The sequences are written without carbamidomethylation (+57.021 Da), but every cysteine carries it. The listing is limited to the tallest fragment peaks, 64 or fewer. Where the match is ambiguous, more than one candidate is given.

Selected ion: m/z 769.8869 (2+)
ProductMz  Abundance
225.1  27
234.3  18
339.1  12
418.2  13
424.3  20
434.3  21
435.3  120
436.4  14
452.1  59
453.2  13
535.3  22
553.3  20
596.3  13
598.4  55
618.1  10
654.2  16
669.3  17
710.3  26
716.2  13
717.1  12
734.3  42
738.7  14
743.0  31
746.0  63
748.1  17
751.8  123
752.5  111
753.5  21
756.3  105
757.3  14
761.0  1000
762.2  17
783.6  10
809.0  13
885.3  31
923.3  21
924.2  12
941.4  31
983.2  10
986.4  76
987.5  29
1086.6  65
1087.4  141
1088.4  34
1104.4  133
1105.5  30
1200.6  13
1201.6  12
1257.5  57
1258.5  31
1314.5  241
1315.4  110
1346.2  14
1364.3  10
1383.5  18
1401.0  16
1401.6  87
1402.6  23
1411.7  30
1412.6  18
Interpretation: HSGGITTESAYPYR [very high, 99%]
Chemical formula: C67H99N19O23
Mass error: +28.0 ppm
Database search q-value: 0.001
Observed mass: 1537.759 Da
Fragment annotation: 225.1 = b2, 424.3 = a5, 435.3 = y3, 436.4 = y3 isotope, 452.1 = b5, 453.2 = b5 isotope, 598.4 = y4, 654.2 = b7, 756.3 = y6, 757.3 = y6 isotope, 761.0 = prec-H2O++, 885.3 = y7, 923.3 = b10-H2O, 924.2 = b10-H2O isotope, 941.4 = b10, 986.4 = y8, 987.5 = y8 isotope, 1087.4 = y9, 1088.4 = y9 isotope, 1104.4 = b11, 1105.5 = b11 isotope, 1257.5 = y11, 1258.5 = y11 isotope, 1314.5 = y12, 1315.4 = y12 isotope, 1401.6 = y13, 1402.6 = y13 isotope

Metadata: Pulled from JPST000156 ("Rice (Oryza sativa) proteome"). Source organism: Oryza sativa. Conditions of this sample: material: undifferentiated cultured cells; extract: tryptic digest; fraction: SCX fraction 5. Proteins were subjected to digestion with trypsin. Run on LTQ Orbitrap. Fragments were measured at unit resolution, so match them within 0.5 m/z.